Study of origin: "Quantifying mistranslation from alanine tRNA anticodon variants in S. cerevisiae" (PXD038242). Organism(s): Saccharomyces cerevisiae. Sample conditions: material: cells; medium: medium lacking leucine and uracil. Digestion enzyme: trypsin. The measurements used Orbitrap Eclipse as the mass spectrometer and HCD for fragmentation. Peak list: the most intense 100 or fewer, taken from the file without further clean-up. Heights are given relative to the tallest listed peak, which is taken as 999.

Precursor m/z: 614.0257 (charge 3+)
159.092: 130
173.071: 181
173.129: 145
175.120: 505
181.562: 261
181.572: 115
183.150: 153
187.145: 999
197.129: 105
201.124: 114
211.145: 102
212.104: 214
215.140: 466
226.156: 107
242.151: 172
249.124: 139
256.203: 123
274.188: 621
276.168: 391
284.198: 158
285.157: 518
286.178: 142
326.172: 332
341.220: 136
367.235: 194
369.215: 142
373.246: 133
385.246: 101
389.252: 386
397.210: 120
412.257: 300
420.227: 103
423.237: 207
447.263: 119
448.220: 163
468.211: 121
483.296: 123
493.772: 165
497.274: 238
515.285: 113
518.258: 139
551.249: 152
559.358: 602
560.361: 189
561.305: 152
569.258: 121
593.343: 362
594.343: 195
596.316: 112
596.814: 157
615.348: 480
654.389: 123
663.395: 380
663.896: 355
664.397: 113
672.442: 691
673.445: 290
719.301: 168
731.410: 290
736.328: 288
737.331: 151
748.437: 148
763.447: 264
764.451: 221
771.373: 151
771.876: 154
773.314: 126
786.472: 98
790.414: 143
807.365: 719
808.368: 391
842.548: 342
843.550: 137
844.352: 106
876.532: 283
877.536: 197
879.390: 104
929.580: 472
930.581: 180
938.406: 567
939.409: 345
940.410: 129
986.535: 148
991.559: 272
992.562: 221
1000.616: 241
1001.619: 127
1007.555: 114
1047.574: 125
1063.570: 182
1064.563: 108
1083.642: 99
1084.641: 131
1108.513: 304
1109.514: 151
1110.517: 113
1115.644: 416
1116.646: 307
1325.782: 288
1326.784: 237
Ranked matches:
1) TLATGAPLDASK[Acetyl]LK[Acetyl]ITR [0.90]
Formula: C81H142N22O26; Precursor error: +4.7 ppm; Intensity explained: 41%; Cleavages seen: 12 of 16; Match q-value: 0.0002; Observed mass: 1839.055 Da
Assigned peaks: 175.12 y1, 187.15 a2, 197.13 b2-H2O, 215.14 b2, 276.17 y2, 286.18 b3, 326.17 int(PLD), 367.24 int(K[Acetyl]IT-H2O), 369.22 b4-H2O, 385.25 int(K[Acetyl]IT), 389.25 y3, 397.21 int(APLD), 497.27 b6-H2O, 515.29 b6, 559.36 y4, 560.36 y4 isotope, 654.39 y11-H2O++, 663.40 y11++, 663.90 y11++ isotope, 664.40 y11++ 2nd isotope, 672.44 y5, 673.45 y5 isotope, 842.55 y6, 843.55 y6 isotope, 929.58 y7, 930.58 y7 isotope, 1000.62 y8, 1001.62 y8 isotope, 1115.64 y9, 1116.65 y9 isotope, 1325.78 y11, 1326.78 y11 isotope